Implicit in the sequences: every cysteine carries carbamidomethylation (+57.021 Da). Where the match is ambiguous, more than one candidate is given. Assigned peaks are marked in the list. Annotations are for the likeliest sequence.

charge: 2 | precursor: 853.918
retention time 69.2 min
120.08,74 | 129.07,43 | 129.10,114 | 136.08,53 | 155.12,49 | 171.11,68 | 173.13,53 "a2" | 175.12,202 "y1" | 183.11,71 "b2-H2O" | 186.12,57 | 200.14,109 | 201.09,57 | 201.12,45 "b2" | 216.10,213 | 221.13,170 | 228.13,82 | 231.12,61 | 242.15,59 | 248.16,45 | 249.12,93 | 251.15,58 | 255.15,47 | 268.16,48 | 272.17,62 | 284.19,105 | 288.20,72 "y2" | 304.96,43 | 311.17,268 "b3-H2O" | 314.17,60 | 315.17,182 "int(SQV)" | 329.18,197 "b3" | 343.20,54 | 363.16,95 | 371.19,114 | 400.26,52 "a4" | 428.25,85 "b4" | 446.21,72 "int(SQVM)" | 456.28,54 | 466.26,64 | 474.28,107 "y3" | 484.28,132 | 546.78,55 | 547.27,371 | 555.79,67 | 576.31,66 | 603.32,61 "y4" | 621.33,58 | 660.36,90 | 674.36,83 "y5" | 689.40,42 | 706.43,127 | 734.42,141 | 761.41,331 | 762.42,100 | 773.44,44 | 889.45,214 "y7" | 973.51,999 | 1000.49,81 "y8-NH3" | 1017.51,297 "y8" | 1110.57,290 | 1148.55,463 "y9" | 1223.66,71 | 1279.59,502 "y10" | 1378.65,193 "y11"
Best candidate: ISQVMMQQSAEWLR [confident, 99%]
Intensity explained: 39%
Backbone bonds with an ion: 11 of 13
Protein match: Inactive serine/threonine-protein kinase TEX14 (Tex14, Q7M6U3)
Taxon: Mus musculus
Order taken from the database: I1-S2, Q8-S9
Looks chimeric with: IGLAELHPDVFATAPR, 2+, precursor 853.96. Ions: b2 171.11, y2 272.17, b3 284.19, b5 484.28, b7 734.42, y9 973.51, y10 1110.57

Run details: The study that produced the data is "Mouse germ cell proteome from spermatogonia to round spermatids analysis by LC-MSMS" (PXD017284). The sample comes from Mus musculus. Experimental condition: material: male germ cells; fraction: fraction 4. Proteins were subjected to digestion with trypsin. Fragmentation: HCD; instrument: Q Exactive HF.